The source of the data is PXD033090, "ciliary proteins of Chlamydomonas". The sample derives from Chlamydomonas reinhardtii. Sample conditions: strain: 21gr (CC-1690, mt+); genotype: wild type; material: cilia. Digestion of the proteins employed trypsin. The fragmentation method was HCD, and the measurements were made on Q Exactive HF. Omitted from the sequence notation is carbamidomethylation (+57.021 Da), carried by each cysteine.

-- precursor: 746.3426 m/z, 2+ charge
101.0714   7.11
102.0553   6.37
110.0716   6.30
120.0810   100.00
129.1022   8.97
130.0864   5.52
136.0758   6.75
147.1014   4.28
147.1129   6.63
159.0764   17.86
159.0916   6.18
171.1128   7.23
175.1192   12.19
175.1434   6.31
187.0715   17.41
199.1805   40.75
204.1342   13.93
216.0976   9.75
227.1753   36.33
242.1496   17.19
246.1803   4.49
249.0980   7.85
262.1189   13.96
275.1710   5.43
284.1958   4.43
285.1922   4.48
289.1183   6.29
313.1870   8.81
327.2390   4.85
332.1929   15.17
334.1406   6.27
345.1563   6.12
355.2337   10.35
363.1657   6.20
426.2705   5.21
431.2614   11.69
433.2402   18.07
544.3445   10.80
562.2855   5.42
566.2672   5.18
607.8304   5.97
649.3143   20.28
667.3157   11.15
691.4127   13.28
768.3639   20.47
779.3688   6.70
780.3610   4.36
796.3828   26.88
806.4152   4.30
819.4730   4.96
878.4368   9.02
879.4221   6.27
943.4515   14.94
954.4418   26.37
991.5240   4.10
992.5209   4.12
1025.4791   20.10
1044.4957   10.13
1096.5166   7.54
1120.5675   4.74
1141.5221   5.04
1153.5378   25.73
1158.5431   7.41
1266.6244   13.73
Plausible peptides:
1. DAFNTFFSETGAGK [99%]
Formula: C67H94N16O23; Error: +1.9 ppm; Explained intensity: 42%; Termini: one end was not made by the enzyme
Peaks accounted for:
ion	m/z
immonium F	120.0810
y8	796.3828
y7	649.3143
y5	433.2402
a2	159.0764
b2	187.0715
y4	332.1929
y9	943.4515
y2	204.1342
y10	1044.4957
y1-18	129.1022
y11	1158.5431
y1	147.1129
immonium E	102.0553
b3	334.1406
int. FNT	363.1657
int. FNT-18	345.1563
y1-17	130.0864
y3	275.1710
y6	562.2855
y11-17	1141.5221